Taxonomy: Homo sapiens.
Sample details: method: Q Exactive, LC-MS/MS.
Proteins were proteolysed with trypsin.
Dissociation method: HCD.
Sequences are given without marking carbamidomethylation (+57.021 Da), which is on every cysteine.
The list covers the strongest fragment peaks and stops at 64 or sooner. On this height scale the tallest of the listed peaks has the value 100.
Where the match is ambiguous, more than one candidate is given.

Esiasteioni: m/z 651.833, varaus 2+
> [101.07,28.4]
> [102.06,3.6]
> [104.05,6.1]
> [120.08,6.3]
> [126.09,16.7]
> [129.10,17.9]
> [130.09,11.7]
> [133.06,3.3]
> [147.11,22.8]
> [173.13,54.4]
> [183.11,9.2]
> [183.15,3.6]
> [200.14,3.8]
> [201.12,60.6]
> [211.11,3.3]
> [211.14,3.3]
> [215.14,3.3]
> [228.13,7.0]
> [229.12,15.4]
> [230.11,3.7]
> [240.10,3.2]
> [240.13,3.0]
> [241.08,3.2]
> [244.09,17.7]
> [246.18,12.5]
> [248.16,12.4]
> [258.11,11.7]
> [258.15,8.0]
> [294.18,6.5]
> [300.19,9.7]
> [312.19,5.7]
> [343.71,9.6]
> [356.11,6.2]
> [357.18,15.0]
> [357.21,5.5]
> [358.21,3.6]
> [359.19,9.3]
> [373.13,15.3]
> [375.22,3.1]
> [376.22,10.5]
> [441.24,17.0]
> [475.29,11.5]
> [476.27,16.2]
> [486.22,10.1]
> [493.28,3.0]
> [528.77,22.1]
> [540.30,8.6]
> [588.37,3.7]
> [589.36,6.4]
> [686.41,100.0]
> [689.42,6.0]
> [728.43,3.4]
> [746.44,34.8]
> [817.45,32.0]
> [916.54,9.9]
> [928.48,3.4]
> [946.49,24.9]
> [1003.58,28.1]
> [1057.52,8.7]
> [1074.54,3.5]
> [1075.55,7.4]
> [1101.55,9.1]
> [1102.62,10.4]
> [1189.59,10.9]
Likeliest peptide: LDQEMPLTEVK - almost certain
Formula: C56H95N13O20S | Protein match: AT-rich interactive domain-containing protein 4A (ARID4A, P29374) | Location: 434-444 | Species: Homo sapiens | Order taken from the database: none
Identified fragments: 147.11 -> y1; 246.18 -> y2; 375.22 -> y3; 476.27 -> y4; 589.36 -> y5; 686.41 -> y6; 343.71 -> y6++; 817.45 -> y7; 946.49 -> y8; 1074.54 -> y9; 1189.59 -> y10; 229.12 -> b2; 357.18 -> b3; 486.22 -> b4; 129.10 -> y1-H2O; 130.09 -> y1-NH3; 357.21 -> y3-H2O; 928.48 -> y8-H2O; 1057.52 -> y9-NH3; 528.77 -> y9-H2O++; 211.11 -> b2-H2O; 201.12 -> a2; 183.15 -> internal-PL-CO; 211.14 -> internal-PL; 215.14 -> internal-LT; 230.11 -> internal-QE-CO; 240.10 -> internal-QE-H2O; 244.09 -> internal-DQ; 258.11 -> internal-QE; 294.18 -> internal-PLT-H2O; 312.19 -> internal-PLT; 373.13 -> internal-DQE; 441.24 -> internal-PLTE; 540.30 -> internal-PLTEV; 101.07 -> imm(Q); 102.06 -> imm(E); 104.05 -> imm(M)